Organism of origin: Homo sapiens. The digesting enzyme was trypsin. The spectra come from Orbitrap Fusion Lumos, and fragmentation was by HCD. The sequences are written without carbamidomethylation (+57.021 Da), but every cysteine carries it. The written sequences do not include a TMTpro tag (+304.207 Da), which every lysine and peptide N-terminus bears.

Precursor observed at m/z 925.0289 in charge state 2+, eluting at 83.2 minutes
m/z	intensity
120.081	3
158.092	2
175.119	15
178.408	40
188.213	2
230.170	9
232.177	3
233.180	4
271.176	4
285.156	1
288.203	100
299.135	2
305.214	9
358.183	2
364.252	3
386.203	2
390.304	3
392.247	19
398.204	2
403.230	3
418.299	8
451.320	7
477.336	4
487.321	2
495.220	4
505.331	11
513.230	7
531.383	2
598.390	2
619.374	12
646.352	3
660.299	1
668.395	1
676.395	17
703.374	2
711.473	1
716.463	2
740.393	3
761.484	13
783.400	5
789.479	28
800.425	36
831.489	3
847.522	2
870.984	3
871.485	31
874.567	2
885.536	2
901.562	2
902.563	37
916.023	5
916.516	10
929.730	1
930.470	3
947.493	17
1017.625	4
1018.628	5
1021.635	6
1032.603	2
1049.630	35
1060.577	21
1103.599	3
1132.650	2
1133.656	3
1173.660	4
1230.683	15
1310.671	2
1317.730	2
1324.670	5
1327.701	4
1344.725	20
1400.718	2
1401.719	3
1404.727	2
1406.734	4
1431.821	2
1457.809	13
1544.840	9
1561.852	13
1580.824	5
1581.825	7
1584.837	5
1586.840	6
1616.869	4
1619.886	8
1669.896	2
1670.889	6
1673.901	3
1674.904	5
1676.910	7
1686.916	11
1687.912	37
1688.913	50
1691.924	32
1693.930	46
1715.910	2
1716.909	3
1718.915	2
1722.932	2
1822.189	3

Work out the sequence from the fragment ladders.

A neutral mass of 1848.043 Da follows from the precursor at m/z 925.0289 with charge 2+.

y ladder, starting at 19.018 for water plus a proton, read from the C-terminus:
y1 175.119: +156.101 = R
y2 288.203: +113.084 = L/I
y3 403.230: +115.027 = D
y(n) 646.352: +243.122 = possibly R + S
y(n) 703.374: +57.022 = G
y(n) 800.425: +97.051 = P
y(n) 947.493: +147.068 = F
y(n) 1060.577: +113.084 = L/I
y(n) 1173.660: +113.083 = L/I
y(n) 1230.683: +57.023 = G
y(n) 1344.725: +114.042 = N
y(n) 1457.809: +113.084 = L/I
From the last y ion to the intact peptide (MH+): 391.24 = S with the terminal +304.21

b series read N-terminus first; origin at a proton (1.007):
b1 392.247: +391.240 = S with the terminal +304.21
b2 505.331: +113.084 = L/I
b3 619.374: +114.043 = N
b4 676.395: +57.021 = G
b5 789.479: +113.084 = L/I
b6 902.563: +113.084 = L/I
b7 1049.630: +147.067 = F
b(n) 1561.852: +512.222 = a gap of unknown composition
Spacing between the final b ion and MH+ minus water: 269.19 = possibly L/I + R

So far the sequence reads SLNGLLFPG<gap 243.122>DLR, with masses in place of the unread parts. Any L could be I.

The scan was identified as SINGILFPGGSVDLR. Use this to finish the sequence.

GSV weighs 243.122, for the gap of 243.122.
Total: 1848.043 Da calculated, 1848.043 Da from the precursor.

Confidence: confident
Ions assigned: y2 at 288.20 | b6 at 902.56 | y8 at 800.43 | b7 at 1049.63 | b5 at 789.48 | y10 at 1060.58 | y13 at 1344.73 | b1 at 392.25 | y9 at 947.49 | b4 at 676.40 | y1 at 175.12 | y12 at 1230.68 | b13 at 1561.85 | a5 at 761.48 | y14 at 1457.81 | b3 at 619.37 | b2 at 505.33 | precursor-NH3²⁺ at 916.52 | b13-NH3 at 1544.84 | tag ion at 305.21 | int(PGGSVD) at 513.23 | a7 at 1021.64 | precursor-H2O²⁺ at 916.02 | y8-NH3 at 783.40 | y2-NH3 at 271.18 | y13-NH3 at 1327.70 | a2 at 477.34 | y11 at 1173.66 | y3 at 403.23 | Imm-F at 120.08 | y6 at 646.35 | y9-NH3 at 930.47 | a1 at 364.25 | b7-NH3 at 1032.60 | y7 at 703.37 | b2-H2O at 487.32 | y3-NH3 at 386.20 | y1-NH3 at 158.09 | a6 at 874.57 | int(PGGS) at 299.14 | b6-NH3 at 885.54 | int(PGGSV) at 398.20 | int(ING) at 285.16